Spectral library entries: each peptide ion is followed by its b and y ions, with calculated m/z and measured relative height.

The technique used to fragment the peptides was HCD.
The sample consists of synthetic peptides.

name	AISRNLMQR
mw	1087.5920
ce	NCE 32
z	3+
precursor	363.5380
mass/charge  Abundance  label
175.119  501  y(1)+
185.128  44  b(2)+
303.178  85  y(2)+
409.227  41  y(6)++
428.262  18  b(4)+
434.218  141  y(3)+
452.743  999  y(7)++
457.747  24  b(8)++
509.285  251  y(8)++
547.302  81  y(4)+
661.345  193  y(5)+

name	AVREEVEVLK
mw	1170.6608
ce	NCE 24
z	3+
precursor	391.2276
mass/charge  Abundance  label
147.113  265  y(1)+
164.111  12  b(3)++
171.113  96  b(2)+
180.136  22  y(3)++
228.632  20  b(4)++
244.658  17  y(4)++
260.197  222  y(2)+
293.153  157  b(5)++
294.192  53  y(5)++
327.214  32  b(3)+
342.687  36  b(6)++
359.265  279  y(3)+
407.209  35  b(7)++
456.257  65  b(4)+
456.743  11  b(8)++
488.308  736  y(4)+
501.285  999  y(8)++
550.819  644  y(9)++
585.299  881  b(5)+
587.376  185  y(5)+
684.367  236  b(6)+
716.419  18  y(6)+
813.410  101  b(7)+
845.461  7  y(7)+
912.479  37  b(8)+

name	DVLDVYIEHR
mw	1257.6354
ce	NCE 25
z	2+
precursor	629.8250
mass/charge  Abundance  label
175.119  95  y(1)+
215.103  708  b(2)+
312.178  172  y(2)+
328.187  194  b(3)+
408.722  103  y(6)++
441.220  194  y(3)+
443.214  489  b(4)+
466.235  199  y(7)++
522.777  999  y(8)++
542.282  229  b(5)+
554.305  292  y(4)+
572.311  104  y(9)++
705.345  97  b(6)+
717.368  855  y(5)+
816.436  421  y(6)+
818.429  20  b(7)+
931.463  727  y(7)+
947.472  26  b(8)+
1044.547  449  y(8)+
1084.531  26  b(9)+